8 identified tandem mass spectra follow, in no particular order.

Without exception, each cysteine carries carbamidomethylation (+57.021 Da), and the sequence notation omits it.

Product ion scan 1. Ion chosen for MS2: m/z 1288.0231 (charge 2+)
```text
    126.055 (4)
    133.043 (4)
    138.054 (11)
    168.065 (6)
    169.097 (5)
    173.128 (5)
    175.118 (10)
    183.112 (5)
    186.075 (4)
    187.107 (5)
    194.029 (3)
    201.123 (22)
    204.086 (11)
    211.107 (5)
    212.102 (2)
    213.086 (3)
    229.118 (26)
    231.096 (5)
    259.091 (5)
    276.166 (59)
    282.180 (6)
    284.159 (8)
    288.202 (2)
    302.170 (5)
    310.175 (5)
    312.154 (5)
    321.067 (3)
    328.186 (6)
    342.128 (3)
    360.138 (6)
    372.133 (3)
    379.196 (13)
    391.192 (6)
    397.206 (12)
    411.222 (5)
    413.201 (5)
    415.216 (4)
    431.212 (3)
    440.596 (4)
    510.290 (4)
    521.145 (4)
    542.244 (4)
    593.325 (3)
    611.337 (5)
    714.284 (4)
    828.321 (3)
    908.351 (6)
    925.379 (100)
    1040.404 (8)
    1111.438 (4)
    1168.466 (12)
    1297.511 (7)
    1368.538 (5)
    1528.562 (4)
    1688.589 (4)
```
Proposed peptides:
1. EVVSLTEECCAEGADPNCYDTR, very high, 99%
Error: +0.3 ppm
Share of listed intensity explained: 80%
Bonds covered: 16 of 21
Protein: Vitamin D-binding protein (Gc, P04276)
Order taken from the database: E1-V2, L5-E8, C18-Y19
Peak identities: 133.043 is imm C(cam), 169.097 is int(VS-H2O), 175.118 is y1, 187.107 is int(VS), 201.123 is a2, 211.107 is b2-H2O, 212.102 is int(PN), 213.086 is int(DP), 229.118 is b2, 231.096 is int(TE), 259.091 is int(EE), 276.166 is y2, 284.159 is int(SLT-H2O), 302.170 is int(SLT), 310.175 is b3-H2O, 321.067 is int(CC), 328.186 is b3, 342.128 is int(TEE-H2O), 360.138 is int(TEE), 372.133 is int(PNC), 391.192 is y3, 397.206 is b4-H2O, 415.216 is b4, 431.212 is int(SLTE), 510.290 is b5-H2O, 521.145 is int(ECCA), 611.337 is b6-H2O, 714.284 is y5, 828.321 is y6, 908.351 is y7-NH3, 925.379 is y7, 1040.404 is y8, 1111.438 is y9, 1168.466 is y10, 1297.511 is y11, 1368.538 is y12, 1528.562 is y13, 1688.589 is y14

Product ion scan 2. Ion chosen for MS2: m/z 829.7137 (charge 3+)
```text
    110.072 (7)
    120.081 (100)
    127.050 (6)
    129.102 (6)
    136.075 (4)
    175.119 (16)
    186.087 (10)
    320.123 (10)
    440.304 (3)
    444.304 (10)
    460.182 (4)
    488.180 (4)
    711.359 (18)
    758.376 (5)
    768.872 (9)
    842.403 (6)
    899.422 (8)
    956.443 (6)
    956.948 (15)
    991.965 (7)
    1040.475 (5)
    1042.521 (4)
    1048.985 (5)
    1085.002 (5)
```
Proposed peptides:
1. GDFANANNFDNTFGQVSEDLRR, high, 90%
Error: -0.7 ppm
Share of listed intensity explained: 82%
Bonds covered: 10 of 21
Protein: Fibrinogen alpha chain (Fga, P06399)
Order taken from the database: G1-F3, N11-D19, L20-R21
Peak identities: 120.081 is imm F, 175.119 is y1, 186.087 is int(AN), 320.123 is b3, 444.304 is y3, 488.180 is b5-NH3, 711.359 is y12^2, 758.376 is y6-NH3, 768.872 is y13^2, 842.403 is y14^2, 899.422 is y15^2, 956.443 is y16^2, 991.965 is y17^2, 1040.475 is y18-NH3^2, 1042.521 is y9-NH3, 1048.985 is y18^2

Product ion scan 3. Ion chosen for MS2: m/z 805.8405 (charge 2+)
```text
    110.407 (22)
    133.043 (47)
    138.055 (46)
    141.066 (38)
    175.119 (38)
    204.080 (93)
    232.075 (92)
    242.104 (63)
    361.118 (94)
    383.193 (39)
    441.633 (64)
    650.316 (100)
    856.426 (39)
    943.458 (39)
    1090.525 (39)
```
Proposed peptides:
1. CAECFSGTIEHGSR, high, 90%
Error: +3.2 ppm
Share of listed intensity explained: 56%
Bonds covered: 6 of 13
Protein: UPAR/Ly6 domain-containing protein (Gm9513, A0ABK0LEM8)
Order taken from the database: C1-A2, G7-S13
Peak identities: 133.043 is a1, 175.119 is y1, 204.080 is a2, 232.075 is b2, 361.118 is b3, 856.426 is y8, 943.458 is y9, 1090.525 is y10

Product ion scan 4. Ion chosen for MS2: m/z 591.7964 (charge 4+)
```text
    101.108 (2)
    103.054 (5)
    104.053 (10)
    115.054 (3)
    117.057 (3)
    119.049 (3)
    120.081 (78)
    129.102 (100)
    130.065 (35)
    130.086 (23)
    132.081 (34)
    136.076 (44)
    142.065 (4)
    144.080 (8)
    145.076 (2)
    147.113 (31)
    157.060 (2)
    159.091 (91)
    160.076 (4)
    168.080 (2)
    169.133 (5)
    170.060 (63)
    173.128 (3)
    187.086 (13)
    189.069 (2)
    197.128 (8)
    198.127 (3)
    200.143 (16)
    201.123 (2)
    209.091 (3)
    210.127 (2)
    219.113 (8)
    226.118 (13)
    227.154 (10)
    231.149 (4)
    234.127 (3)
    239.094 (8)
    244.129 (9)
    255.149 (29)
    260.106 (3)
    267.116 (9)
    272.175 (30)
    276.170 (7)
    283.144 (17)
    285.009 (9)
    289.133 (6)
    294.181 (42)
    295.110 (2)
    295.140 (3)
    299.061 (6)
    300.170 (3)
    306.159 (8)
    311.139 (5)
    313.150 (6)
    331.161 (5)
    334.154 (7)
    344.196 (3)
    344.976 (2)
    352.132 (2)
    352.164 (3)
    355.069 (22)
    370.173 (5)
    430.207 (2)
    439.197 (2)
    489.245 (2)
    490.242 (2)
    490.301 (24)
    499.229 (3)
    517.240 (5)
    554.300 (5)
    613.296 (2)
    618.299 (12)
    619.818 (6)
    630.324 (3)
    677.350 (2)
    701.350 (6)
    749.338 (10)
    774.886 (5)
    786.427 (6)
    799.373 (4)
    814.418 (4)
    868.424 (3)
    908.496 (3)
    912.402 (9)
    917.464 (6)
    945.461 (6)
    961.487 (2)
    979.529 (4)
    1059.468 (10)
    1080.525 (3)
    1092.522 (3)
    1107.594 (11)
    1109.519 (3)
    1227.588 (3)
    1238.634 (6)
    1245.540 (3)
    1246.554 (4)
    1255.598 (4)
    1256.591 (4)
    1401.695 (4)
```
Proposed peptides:
1. WLSDKWFYMGAAFRDPVFK, very high, 99%
Error: +0.2 ppm
Share of listed intensity explained: 60%
Bonds covered: 12 of 18
Protein: Alpha-1-acid glycoprotein (Orm1, P02764)
Order taken from the database: W1-L2, S3-K5, G10-A11, F13-D15
Peak identities: 101.108 is imm K, 104.053 is imm M, 120.081 is imm F, 129.102 is y1-H2O, 130.086 is y1-NH3, 136.076 is imm Y, 147.113 is y1, 159.091 is imm W, 173.128 is int(LS-CO), 189.069 is int(MG), 197.128 is y3^2, 201.123 is int(LS), 219.113 is int(AF), 244.129 is int(DK), 260.106 is int(MGA), 267.116 is int(YM-CO), 272.175 is a2, 276.170 is y2-H2O, 283.144 is int(FY-CO), 294.181 is y2, 295.110 is int(YM), 300.170 is b2, 306.159 is int(WF-CO), 311.139 is int(FY), 313.150 is int(SDK-H2O), 331.161 is int(SDK), 334.154 is int(WF), 344.196 is int(PVF), 352.132 is int(YMG), 430.207 is int(DKW), 490.242 is int(AFRD), 490.301 is y4, 517.240 is int(SDKW), 554.300 is y10^2, 613.296 is b5-NH3, 619.818 is y11^2, 630.324 is b5, 701.350 is y12^2, 774.886 is y13^2, 799.373 is b6-NH3, 908.496 is y7, 945.461 is b7-H2O, 979.529 is y8, 1107.594 is y10, 1238.634 is y11, 1401.695 is y12

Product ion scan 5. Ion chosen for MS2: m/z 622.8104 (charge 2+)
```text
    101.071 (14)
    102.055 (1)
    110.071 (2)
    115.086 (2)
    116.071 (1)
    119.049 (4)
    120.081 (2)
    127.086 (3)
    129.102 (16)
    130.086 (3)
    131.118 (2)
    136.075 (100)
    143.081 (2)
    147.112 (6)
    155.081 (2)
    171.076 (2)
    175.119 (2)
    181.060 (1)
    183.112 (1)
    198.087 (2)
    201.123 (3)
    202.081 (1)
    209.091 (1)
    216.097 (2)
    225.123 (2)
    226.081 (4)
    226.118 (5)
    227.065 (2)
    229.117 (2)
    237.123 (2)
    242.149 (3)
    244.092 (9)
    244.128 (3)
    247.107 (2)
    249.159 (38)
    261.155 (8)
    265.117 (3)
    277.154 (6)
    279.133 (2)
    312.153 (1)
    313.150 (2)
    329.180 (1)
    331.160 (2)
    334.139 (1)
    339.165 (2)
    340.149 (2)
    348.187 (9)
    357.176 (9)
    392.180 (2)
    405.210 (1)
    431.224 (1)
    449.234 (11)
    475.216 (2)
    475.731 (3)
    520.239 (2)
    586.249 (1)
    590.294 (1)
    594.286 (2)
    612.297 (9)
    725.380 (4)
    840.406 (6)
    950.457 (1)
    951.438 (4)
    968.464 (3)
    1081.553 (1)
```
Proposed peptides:
1. YLQDIYTSNK, very high, 99%
Error: -1.8 ppm
Share of listed intensity explained: 83%
Bonds covered: 9 of 9
Protein: Fibrinogen gamma chain (Fgg, P02680)
Order taken from the database: none
Peak identities: 101.071 is imm Q, 129.102 is y1-H2O, 130.086 is y1-NH3, 136.075 is imm Y, 147.112 is y1, 201.123 is int(DI-CO), 202.081 is int(SN), 216.097 is int(QD-CO), 229.117 is int(DI), 237.123 is int(YT-CO), 242.149 is int(LQ), 244.092 is int(QD), 244.128 is y2-NH3, 247.107 is int(YT-H2O), 249.159 is a2, 261.155 is y2, 265.117 is int(YT), 277.154 is b2, 331.160 is y3-NH3, 348.187 is y3, 357.176 is int(LQD), 392.180 is int(DIY), 405.210 is b3, 431.224 is y4-H2O, 449.234 is y4, 475.731 is y8-H2O^2, 520.239 is b4, 594.286 is y5-H2O, 612.297 is y5, 725.380 is y6, 840.406 is y7, 950.457 is y8-H2O, 951.438 is y8-NH3, 968.464 is y8, 1081.553 is y9

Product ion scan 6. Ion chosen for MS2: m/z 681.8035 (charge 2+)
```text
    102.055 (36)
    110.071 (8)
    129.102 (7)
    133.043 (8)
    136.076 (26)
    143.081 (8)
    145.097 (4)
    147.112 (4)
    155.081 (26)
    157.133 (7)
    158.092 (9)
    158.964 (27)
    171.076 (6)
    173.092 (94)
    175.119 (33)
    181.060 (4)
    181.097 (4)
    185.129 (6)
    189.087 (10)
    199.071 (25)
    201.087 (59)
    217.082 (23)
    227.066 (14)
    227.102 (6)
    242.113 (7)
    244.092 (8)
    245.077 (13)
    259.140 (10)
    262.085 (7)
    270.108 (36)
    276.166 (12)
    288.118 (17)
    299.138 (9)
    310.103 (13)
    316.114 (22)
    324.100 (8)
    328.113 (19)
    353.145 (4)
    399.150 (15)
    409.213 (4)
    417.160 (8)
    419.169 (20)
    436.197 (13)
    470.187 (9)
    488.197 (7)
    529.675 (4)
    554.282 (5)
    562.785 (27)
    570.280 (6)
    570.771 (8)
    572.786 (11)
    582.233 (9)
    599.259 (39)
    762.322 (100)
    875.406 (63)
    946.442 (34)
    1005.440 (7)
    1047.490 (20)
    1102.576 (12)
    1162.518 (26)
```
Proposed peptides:
1. AEDTAIYYCTR, very high, 99%
Error: +0.2 ppm
Share of listed intensity explained: 74%
Bonds covered: 9 of 10
Order taken from the database: A1-E2
Peak identities: 102.055 is imm E, 133.043 is imm C(cam), 136.076 is imm Y, 157.133 is int(AI-CO), 158.092 is y1-NH3, 173.092 is a2, 175.119 is y1, 185.129 is int(AI), 189.087 is int(DT-CO), 199.071 is int(DT-H2O), 201.087 is b2, 217.082 is int(DT), 227.066 is int(ED-H2O), 245.077 is int(ED), 259.140 is y2-NH3, 262.085 is int(CT), 276.166 is y2, 288.118 is a3, 316.114 is b3, 324.100 is int(YC), 399.150 is b4-H2O, 417.160 is b4, 419.169 is y3-NH3, 436.197 is y3, 470.187 is b5-H2O, 488.197 is b5, 582.233 is y4-NH3, 599.259 is y4, 762.322 is y5, 875.406 is y6, 946.442 is y7, 1047.490 is y8, 1162.518 is y9

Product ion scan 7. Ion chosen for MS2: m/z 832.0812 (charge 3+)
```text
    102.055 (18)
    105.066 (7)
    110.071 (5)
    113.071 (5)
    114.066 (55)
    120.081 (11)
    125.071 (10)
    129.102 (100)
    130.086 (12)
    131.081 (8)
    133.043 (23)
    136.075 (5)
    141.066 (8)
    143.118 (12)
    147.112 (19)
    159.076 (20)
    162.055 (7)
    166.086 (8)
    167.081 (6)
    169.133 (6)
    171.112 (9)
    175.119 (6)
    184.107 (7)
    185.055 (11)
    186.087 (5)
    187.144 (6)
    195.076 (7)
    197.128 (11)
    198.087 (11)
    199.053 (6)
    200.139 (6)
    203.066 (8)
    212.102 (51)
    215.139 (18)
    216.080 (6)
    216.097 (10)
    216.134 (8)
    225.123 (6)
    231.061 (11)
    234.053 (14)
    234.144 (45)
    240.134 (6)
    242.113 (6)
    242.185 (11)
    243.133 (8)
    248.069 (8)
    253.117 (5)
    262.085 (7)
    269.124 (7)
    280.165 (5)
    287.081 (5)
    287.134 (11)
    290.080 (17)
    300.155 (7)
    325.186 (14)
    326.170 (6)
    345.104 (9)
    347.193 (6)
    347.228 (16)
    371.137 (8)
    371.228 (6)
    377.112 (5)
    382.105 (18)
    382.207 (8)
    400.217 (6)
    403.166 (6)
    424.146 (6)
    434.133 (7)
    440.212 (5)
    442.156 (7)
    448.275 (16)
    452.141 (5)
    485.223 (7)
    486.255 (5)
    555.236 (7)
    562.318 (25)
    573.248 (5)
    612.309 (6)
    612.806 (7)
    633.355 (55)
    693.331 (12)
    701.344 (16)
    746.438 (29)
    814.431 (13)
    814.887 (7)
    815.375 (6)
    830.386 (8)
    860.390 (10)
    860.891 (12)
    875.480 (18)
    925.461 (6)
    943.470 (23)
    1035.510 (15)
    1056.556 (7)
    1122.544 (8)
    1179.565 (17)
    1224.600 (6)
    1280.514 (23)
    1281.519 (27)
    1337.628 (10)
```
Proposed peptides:
1. IKEDGTGIELTGTGSCEIANTLSK, very high, 99%
Error: -2.0 ppm
Share of listed intensity explained: 47%
Bonds covered: 19 of 23
Order taken from the database: I1-K2, G5-G7, G12-T13
Peak identities: 102.055 is imm E, 129.102 is y1-H2O, 130.086 is y1-NH3, 133.043 is imm C(cam), 147.112 is y1, 198.087 is int(GTG-H2O), 216.097 is int(GTG), 216.134 is y2-H2O, 234.144 is y2, 242.185 is b2, 269.124 is int(ANT-H2O), 287.134 is int(ANT), 300.155 is int(GIE), 347.228 is y3, 371.228 is b3, 377.112 is int(SCE), 400.217 is int(IANT), 403.166 is int(CEI), 434.133 is int(GSCE), 448.275 is y4, 486.255 is b4, 562.318 is y5, 633.355 is y6, 701.344 is b7, 746.438 is y7, 814.431 is b8, 875.480 is y8, 925.461 is b9-H2O, 943.470 is b9, 1035.510 is y9, 1056.556 is b10, 1122.544 is y10, 1179.565 is y11, 1337.628 is y13

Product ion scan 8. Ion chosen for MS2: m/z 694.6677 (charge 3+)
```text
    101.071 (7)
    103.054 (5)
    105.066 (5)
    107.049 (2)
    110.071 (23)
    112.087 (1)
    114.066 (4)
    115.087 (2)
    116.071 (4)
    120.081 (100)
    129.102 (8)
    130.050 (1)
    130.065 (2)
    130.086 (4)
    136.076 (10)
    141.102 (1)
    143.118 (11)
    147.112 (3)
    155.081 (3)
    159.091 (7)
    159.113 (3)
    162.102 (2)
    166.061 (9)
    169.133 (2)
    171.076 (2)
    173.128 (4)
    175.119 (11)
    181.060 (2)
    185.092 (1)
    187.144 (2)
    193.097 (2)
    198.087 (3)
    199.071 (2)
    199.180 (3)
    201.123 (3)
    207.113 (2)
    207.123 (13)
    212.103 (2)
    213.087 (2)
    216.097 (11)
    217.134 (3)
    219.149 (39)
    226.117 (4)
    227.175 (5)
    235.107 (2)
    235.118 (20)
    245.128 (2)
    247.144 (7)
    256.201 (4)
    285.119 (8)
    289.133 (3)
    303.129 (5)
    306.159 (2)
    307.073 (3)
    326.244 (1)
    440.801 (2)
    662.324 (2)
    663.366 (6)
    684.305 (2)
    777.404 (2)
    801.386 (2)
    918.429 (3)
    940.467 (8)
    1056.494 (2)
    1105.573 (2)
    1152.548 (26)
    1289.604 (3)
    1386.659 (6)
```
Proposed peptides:
1. FVSQSFPHPDYNPFLMR, very high, 99%
Error: -0.8 ppm
Share of listed intensity explained: 73%
Bonds covered: 9 of 16
Protein: tissue kallikrein (Klk1c4, A0A8I6GHE1)
Order taken from the database: F1-V2, S3-F6, P9-D10, P13-L15
Peak identities: 101.071 is imm Q, 110.071 is imm H, 112.087 is imm R-NH3, 120.081 is imm F, 136.076 is imm Y, 175.119 is y1, 185.092 is int(PD-CO), 198.087 is int(SQ-H2O), 207.113 is int(SF-CO), 207.123 is int(PH-CO), 212.103 is int(NP), 213.087 is int(PD), 216.097 is int(SQ), 217.134 is int(FP-CO), 219.149 is a2, 235.107 is int(SF), 235.118 is int(PH), 245.128 is int(FP), 247.144 is b2, 285.119 is int(SQS-H2O), 289.133 is y2-NH3, 303.129 is int(SQS), 306.159 is y2, 663.366 is y5, 777.404 is y6, 918.429 is y15^2, 940.467 is y7, 1152.548 is y9, 1289.604 is y10, 1386.659 is y11

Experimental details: The sample under study is from Rattus norvegicus. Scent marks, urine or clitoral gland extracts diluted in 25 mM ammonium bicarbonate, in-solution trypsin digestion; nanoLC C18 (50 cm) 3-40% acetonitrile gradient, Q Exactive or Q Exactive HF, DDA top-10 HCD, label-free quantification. For digestion, trypsin was used.